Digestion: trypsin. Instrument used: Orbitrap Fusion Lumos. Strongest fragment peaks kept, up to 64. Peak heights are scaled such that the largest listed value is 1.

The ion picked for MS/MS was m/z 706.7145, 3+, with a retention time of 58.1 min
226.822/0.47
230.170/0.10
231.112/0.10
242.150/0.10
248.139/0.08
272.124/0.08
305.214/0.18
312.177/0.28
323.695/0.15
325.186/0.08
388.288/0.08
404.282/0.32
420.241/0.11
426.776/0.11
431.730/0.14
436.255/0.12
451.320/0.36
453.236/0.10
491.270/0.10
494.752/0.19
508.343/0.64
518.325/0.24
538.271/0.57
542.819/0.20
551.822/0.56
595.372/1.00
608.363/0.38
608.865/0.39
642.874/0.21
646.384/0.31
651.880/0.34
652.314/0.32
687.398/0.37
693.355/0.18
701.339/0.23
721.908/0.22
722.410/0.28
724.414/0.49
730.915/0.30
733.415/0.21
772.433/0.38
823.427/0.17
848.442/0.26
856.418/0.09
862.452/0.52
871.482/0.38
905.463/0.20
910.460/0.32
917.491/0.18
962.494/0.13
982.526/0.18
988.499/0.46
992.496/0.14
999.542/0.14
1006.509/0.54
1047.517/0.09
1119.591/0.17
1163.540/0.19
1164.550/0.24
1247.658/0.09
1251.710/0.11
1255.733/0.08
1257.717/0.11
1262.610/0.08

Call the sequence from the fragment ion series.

Converting the precursor at m/z 706.7145 (3+) to neutral mass gives 2117.122 Da.

For the y series, read from the C-terminus and start from water plus a proton (19.018):
y1 451.320: +432.302 = K(+304.21)
y2 508.343: +57.023 = G
y3 595.372: +87.029 = S
y4 724.414: +129.042 = E
y5 871.482: +147.068 = F
y6 999.542: +128.060 = Q
Subtract the last y ion from the whole peptide (MH+): 1118.59 = an unassigned stretch

b ions: N-terminus first, starting mass one proton (1.007):
b1 404.282: +403.275 = V with the terminal +304.21
b2 518.325: +114.043 = N
b3 646.384: +128.059 = Q
b4 733.415: +87.031 = S
b5 848.442: +115.027 = a gap consistent with D
b6 905.463: +57.021 = G
b7 1006.509: +101.046 = T
b8 1119.591: +113.082 = L/I
b9 1247.658: +128.067 = Q

So far the sequence reads [TMTpro]-VNQS[115.027 Da]GTLQFESGK[TMTpro], with masses in place of the unread parts. I and L are not distinguished.

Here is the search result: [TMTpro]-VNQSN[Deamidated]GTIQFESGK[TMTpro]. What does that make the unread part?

115.027 = N[Deamidated] (calculated 115.027)
Its calculated mass is 2117.125 Da, and the precursor gives 2117.122.

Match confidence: 99%
Fragment annotation: 305.214 (whole tag), 404.282 (b1), 451.320 (y1), 491.270 (y6-H2O++), 508.343 (y2), 518.325 (b2), 595.372 (y3), 646.384 (b3), 724.414 (y4), 733.415 (b4), 848.442 (b5), 871.482 (y5), 905.463 (b6), 988.499 (b7-H2O), 999.542 (y6), 1006.509 (b7), 1119.591 (b8), 1247.658 (b9)